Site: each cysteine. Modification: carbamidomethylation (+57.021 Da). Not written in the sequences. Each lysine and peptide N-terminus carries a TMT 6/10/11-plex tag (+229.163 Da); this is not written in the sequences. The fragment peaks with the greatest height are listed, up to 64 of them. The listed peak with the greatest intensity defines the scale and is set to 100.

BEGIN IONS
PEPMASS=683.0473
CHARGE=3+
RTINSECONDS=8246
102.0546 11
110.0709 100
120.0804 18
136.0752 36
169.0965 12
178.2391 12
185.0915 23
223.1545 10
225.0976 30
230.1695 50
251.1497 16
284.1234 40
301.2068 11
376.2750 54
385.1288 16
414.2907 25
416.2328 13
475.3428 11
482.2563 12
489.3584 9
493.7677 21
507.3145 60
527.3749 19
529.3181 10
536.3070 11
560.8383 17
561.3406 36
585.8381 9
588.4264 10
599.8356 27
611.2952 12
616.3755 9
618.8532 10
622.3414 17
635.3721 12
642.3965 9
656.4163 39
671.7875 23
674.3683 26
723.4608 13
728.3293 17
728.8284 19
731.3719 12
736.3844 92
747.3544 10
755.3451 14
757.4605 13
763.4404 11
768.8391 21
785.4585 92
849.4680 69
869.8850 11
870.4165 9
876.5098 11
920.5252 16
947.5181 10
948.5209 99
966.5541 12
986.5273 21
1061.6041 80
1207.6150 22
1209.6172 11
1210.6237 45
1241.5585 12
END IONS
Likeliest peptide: AIIEEYLHLNDMK
Match probability: 0.99
Competing matches: nothing close
Theoretical neutral mass: 2046.1225 Da | Error: -1.2 ppm | Bonds covered: 12 of 12 | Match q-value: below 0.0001 | Protein match: Eukaryotic translation initiation factor 4 gamma 1 (EIF4G1, A0ABI7YJP0) | Species: Felis catus | Observed mass: 2046.120 Da | Stretches of unproven order: none
Fragment ions: y1+ (376.28), y2+ (507.31), y3+ (622.34), y4+ (736.38), y5+ (849.47), y6+ (986.53), y6++ (493.77), b1+ (301.21), b2+ (414.29), b3+ (527.37), b4+ (656.42), b5+ (785.46), b6+ (948.52), b7+ (1061.60), b8++ (599.84), y5-H2O++ (416.23), a5+ (757.46), a6+ (920.53), internal LH-CO (223.15), internal LH (251.15), immonium E (102.05), immonium H (110.07), immonium Y (136.08), whole tag (230.17)

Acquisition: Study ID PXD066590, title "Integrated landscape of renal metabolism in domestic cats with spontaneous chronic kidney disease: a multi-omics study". The material is from Felis catus. Sample conditions: material: kidney medulla. Enzyme: trypsin. Data acquired on Orbitrap Fusion Lumos.